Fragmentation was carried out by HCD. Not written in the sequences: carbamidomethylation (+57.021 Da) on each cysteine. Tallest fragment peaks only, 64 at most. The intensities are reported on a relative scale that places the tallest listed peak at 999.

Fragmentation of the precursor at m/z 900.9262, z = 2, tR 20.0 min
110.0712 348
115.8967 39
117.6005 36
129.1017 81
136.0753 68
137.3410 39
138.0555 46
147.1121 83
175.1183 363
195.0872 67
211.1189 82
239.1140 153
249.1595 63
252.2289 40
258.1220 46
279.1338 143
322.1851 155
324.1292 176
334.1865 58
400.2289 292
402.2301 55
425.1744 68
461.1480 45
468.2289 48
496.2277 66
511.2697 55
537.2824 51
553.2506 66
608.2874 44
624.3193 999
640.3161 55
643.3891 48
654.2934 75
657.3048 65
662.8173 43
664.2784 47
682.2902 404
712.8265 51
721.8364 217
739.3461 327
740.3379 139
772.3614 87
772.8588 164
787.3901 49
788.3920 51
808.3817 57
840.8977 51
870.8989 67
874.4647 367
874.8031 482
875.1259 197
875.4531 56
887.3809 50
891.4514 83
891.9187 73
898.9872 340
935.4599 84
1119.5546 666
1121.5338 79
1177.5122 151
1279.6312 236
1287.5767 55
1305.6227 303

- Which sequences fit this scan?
  WATHGEPSPVN(deam)SHPQR - confident

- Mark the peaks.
  immonium H 110.0712, y1 175.1183, HG internal 195.0872, TH-CO internal 211.1189, TH internal 239.1140, b2 258.1220, HGE internal 324.1292, y3 400.2289, THGE internal 425.1744, y8++ 468.2289, b4 496.2277, y4 537.2824, b5 553.2506, y5 624.3193, a6 654.2934, b6-H2O 664.2784, b6 682.2902, y13-H2O++ 712.8265, y13++ 721.8364, y6 739.3461, y14++ 772.3614, precursor-H2O++ 891.9187, y8 935.4599, y10 1119.5546, b11 1177.5122, y12 1305.6227

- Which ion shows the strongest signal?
  The signal at m/z 624.3193 is annotated y5: the last 5 residues (SHPQR), charge 1+.